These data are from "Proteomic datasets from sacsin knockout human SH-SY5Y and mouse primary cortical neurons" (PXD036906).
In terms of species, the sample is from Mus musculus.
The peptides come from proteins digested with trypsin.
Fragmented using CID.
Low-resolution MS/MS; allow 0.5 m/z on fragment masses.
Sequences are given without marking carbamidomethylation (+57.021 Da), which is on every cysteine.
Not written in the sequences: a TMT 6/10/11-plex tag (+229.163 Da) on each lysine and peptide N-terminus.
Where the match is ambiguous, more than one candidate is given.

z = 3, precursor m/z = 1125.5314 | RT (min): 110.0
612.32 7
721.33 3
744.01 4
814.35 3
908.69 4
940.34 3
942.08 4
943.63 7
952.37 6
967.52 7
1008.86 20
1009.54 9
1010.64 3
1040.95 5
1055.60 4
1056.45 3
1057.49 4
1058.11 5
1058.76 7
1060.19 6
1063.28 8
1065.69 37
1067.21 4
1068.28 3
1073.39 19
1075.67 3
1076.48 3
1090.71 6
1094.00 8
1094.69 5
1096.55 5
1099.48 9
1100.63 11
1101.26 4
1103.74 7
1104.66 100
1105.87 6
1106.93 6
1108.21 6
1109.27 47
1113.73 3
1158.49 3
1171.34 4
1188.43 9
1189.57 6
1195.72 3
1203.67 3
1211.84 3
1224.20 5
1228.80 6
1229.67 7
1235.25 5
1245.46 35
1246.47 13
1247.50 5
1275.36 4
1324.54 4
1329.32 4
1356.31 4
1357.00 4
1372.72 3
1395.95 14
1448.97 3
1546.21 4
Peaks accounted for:
ion	m/z
b4	612.32
b6	814.35
b17 2+	1008.86
b18 2+	1065.69
y6-H2O	1073.39
y17 2+	1109.27
b9	1158.49
y7	1188.43
y7 13C	1189.57
y8	1245.46
y8 13C	1246.47
Likeliest peptide: DPAVMAQSEETAAEEDLLGPNCYYDK
Chance of being right: 60%
Other contenders: another sequence or form 40%
Measured neutral mass: 3373.572 Da